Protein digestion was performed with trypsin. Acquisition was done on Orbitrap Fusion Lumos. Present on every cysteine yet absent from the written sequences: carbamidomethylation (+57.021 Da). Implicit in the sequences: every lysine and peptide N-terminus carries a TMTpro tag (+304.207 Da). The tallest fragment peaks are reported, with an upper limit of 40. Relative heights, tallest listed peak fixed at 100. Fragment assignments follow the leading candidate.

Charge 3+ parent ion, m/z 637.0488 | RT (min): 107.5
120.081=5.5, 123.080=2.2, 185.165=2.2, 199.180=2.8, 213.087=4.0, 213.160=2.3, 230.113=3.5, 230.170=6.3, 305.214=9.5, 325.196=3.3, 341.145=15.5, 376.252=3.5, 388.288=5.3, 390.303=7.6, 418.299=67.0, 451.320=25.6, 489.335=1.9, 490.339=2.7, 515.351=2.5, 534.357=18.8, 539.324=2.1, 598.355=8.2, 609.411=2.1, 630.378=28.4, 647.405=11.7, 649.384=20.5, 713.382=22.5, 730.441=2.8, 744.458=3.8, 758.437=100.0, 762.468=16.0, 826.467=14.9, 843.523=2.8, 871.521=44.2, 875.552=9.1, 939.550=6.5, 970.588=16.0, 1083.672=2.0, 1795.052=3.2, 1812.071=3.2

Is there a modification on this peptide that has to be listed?
Reportable modification: yes; oxidation on M10.

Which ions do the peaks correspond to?
b4 at 758.437; b1 at 418.299; b5 at 871.521; b3 at 630.378; y1 at 451.320; y3 at 713.382; y3-64 at 649.384; y2-64 at 534.357; b6 at 970.588; y4-64 at 762.468; int. PDQ at 341.145; y4 at 826.467; cleaved tag at 305.214; y5-64 at 875.552; y2 at 598.355; a1 at 390.303; y5 at 939.550; int. PD at 213.087; a4 at 730.441; a5 at 843.523; b2 at 515.351; int. LV at 213.160; int. LV-28 at 185.165; b7 at 1083.672

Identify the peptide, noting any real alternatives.
IPDQLVILDM(+15.99)K, probability 99%

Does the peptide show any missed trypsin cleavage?
None.